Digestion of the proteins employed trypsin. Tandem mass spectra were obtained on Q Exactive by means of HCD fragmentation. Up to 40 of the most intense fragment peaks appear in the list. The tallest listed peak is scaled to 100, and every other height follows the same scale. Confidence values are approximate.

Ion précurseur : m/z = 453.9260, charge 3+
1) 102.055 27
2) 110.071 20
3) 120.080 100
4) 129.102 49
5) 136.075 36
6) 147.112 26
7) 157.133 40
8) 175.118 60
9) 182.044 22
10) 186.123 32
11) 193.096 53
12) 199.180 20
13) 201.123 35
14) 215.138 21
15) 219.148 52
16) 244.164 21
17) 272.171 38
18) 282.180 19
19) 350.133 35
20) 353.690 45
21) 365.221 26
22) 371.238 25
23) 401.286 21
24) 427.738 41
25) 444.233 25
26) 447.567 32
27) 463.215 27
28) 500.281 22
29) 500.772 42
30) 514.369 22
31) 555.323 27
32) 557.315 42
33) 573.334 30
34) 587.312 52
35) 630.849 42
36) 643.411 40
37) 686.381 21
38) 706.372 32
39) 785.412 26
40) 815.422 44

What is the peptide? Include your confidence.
{"VFLK(+57.02)EVSEVPR": "high"}

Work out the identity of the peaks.
175.118 -> y(1)+, 272.171 -> y(2)+, 371.238 -> y(3)+, 186.123 -> y(3)++, 500.281 -> y(4)+, 587.312 -> y(5)+, 686.381 -> y(6)+, 815.422 -> y(7)+, 500.772 -> y(8)++, 557.315 -> y(9)++, 630.849 -> y(10)++, 219.148 -> a(2)+, 102.055 -> Imm-E, 120.080 -> Imm-F

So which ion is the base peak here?
The peak at m/z 120.080 comes from Imm-F, that is, the immonium ion of phenylalanine.

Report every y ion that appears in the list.
y1, y2, y3, y4, y5, y6, y7, y8, y9 and y10.